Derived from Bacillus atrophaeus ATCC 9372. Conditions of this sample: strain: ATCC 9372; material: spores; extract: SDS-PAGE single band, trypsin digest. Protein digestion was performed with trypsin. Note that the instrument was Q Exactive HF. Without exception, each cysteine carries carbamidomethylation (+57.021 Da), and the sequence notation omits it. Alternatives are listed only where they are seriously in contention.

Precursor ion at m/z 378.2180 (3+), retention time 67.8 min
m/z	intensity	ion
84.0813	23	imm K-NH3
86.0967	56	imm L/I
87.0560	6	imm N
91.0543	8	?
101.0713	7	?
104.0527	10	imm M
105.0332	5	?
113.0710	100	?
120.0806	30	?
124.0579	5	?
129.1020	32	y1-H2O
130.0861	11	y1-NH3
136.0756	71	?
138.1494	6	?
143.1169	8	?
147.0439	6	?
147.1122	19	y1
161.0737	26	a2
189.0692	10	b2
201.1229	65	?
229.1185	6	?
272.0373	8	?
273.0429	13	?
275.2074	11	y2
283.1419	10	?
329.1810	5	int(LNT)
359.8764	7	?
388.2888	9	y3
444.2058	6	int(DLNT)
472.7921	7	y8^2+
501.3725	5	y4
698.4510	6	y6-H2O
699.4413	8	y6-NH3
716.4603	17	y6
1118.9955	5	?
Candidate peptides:
1. GMDLNTIIKK, 99%
Modified residues: none
Molecular formula: C49H89N13O15S
Calculated monoisotopic mass: 1131.6322 Da
Share of listed intensity explained: 43%
Protein match: Endolytic murein transglycosylase (mltG, A0ABM5LZ57)
Location: 108-117
Protein's organism: Bacillus atrophaeus
Stretches of unproven order: G1-M2, D3-L4, N5-T6